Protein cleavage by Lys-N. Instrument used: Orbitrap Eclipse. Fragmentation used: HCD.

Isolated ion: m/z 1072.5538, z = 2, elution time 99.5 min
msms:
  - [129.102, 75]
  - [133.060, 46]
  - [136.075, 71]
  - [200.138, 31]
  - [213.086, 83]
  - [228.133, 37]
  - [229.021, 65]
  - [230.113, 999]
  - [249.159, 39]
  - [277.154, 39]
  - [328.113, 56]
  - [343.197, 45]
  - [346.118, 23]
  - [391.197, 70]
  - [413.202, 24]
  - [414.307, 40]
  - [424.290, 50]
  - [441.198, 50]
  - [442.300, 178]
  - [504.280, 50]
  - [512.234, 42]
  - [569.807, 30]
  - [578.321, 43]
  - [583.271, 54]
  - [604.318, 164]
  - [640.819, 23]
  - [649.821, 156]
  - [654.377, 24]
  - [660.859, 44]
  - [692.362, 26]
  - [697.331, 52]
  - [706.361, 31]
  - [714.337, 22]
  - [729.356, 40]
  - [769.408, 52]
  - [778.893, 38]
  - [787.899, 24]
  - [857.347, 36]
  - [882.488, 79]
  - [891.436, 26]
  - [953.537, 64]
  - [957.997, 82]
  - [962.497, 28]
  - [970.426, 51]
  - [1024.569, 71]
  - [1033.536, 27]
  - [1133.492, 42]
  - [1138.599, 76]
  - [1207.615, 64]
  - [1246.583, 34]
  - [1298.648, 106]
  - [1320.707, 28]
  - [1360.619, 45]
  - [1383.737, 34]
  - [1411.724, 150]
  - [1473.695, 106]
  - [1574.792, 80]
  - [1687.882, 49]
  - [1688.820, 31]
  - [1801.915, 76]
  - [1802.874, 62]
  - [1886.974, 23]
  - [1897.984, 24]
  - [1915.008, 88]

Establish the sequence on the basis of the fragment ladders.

Neutral mass 2143.093 Da (precursor m/z 1072.5538, 2+).

In the y series, reading runs from the C-terminus and begins at water plus a proton (19.018):
y1 133.060: +114.042 = N
y2 230.113: +97.053 = P
y3 343.197: +113.084 = L/I
The gap from the last y ion to the whole peptide (MH+) is 1800.90, which corresponds to unidentified residues

b series, reading in from the N-terminus, initial value a proton (1.007):
b? 442.300: +441.293 = unidentified residues
b? 654.377: +212.077 = a gap consistent with D + P
b? 769.408: +115.031 = D
b? 882.488: +113.080 = L/I
b? 953.537: +71.049 = A
b? 1024.569: +71.032 = A
b? 1138.599: +114.030 = N
b? 1298.648: +160.049 = C(+57.02)
b? 1411.724: +113.076 = L/I
b? 1574.792: +163.068 = Y
b? 1687.882: +113.090 = L/I
b? 1801.915: +114.033 = N
b? 1915.008: +113.093 = L/I
Delta mass, final b ion to full peptide (MH+ minus water): 211.08 = a gap consistent with N + P

These singly charged ions give only part of the sequence: [gap 441.293][gap 212.077]DLAANC[Carbamidomethyl]LYLNLPN. L stands for leucine or isoleucine, which have the same mass.

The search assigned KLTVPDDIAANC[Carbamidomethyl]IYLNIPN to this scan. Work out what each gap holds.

441.293 = KLTV (calculated 441.295)
212.077 = PD (calculated 212.080)
Its calculated mass is 2143.098 Da, and the precursor gives 2143.093.

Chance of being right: 99%
Marked peaks:
133.060	y1+
136.075	Imm-Y
200.138	int(LN-CO)
213.086	y2-NH3+
228.133	int(LN)
230.113	y2+
249.159	int(IY-CO)
277.154	int(IY)
328.113	int(PDD)
343.197	y3+
346.118	int(ANC[Carbamidomethyl])
391.197	int(YLN)
413.202	int(TVPD)
414.307	a4+
424.290	b4-H2O+
441.198	int(PDDI)
442.300	b4+
504.280	b10-NH3++
512.234	int(PDDIA)
569.807	b11++
583.271	int(PDDIAA)
640.819	b12-H2O++
649.821	b12++
654.377	b6+
706.361	b13++
769.408	b7+
778.893	b14-H2O++
787.899	b14++
882.488	b8+
953.537	b9+
957.997	b17++
1024.569	b10+
1138.599	b11+
1298.648	b12+
1383.737	a13+
1411.724	b13+
1473.695	y13-NH3+
1574.792	b14+
1687.882	b15+
1801.915	b16+
1897.984	b17-NH3+
1915.008	b17+